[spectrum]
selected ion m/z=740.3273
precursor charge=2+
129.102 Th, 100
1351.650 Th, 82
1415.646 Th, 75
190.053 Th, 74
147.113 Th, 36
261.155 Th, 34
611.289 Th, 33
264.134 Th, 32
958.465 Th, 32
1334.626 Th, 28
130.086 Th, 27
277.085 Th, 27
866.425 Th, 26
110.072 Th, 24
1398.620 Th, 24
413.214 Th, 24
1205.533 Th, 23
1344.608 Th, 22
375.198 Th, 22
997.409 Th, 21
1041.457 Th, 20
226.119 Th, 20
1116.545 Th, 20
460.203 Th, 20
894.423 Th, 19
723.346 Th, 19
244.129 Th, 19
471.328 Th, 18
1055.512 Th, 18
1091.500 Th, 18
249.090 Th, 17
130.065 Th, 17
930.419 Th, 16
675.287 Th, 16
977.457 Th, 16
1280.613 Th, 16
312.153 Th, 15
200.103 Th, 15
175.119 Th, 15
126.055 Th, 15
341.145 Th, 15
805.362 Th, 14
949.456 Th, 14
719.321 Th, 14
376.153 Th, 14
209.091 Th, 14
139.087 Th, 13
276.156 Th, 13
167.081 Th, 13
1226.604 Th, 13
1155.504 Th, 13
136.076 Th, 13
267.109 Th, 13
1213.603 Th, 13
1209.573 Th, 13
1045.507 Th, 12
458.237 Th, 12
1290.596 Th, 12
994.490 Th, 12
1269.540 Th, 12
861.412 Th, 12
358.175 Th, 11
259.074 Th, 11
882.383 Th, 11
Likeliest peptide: [Acetyl]-M[Oxidation]NTNRPWM[Oxidation]NNK [secure, 98%]
Chemical formula: C60H94N20O20S2
Calculated mass: 1478.6395 Da
Mass error: +0.4 ppm
Explained intensity: 35%
Cleavages seen: 5 of 10
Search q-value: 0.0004
Order not shown by the fragments: N2-R5, P6-M8
Fragment matches: 129.102 = y1-H2O, 190.053 = b1, 147.113 = y1, 261.155 = y2, 611.289 = b5-CH4SO, 130.086 = y1-NH3, 375.198 = y3, 1041.457 = b8-CH4SO, 894.423 = b7-CH4SO, 244.129 = y2-NH3, 675.287 = b5, 341.145 = b3-CH4SO, 805.362 = y6, 1226.604 = y10-CH4SO, 1155.504 = b9-CH4SO, 458.237 = y4-CH4SO, 1290.596 = y10, 1269.540 = b10-CH4SO, 358.175 = y3-NH3

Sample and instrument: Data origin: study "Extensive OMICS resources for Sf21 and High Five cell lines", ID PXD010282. Species in the dataset: Spodoptera frugiperda and Trichoplusia ni. Digestion enzyme: trypsin. Processing: isotope clusters collapsed and converted to charge 1; other peaks left as measured.